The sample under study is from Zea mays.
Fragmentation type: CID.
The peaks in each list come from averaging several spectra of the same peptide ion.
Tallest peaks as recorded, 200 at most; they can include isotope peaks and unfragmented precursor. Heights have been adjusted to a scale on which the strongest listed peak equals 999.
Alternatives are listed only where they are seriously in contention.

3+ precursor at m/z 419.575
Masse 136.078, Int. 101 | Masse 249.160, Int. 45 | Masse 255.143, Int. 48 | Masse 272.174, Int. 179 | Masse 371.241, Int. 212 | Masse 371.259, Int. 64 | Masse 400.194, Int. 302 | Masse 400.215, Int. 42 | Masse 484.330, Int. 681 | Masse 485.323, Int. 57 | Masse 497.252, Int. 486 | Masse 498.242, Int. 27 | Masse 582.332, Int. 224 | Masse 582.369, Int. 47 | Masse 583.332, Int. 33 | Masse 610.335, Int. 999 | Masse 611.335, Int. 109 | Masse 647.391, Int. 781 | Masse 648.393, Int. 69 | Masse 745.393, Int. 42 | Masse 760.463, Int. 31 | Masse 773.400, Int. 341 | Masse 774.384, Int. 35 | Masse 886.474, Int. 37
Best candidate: RNEPLYLVPR
Estimated probability: 0.99
Other possibilities: none
Modified residues: none; Chemical formula: C57H93N17O15; Theoretical neutral mass: 1255.7037 Da; Explained intensity: 94%; Cleavages seen: 7 of 9
Annotated peaks:
* 272.174 = y2
* 371.241 = y3
* 484.330 = y4
* 647.391 = y5
* 760.463 = y6
* 136.078 = b2²⁺
* 400.194 = b3
* 497.252 = b4
* 610.335 = b5
* 773.400 = b6
* 886.474 = b7
* 255.143 = y2-NH3
* 582.332 = a5
* 745.393 = a6
* 583.332 = a5 isotope
* 611.335 = b5 isotope
* 648.393 = y5 isotope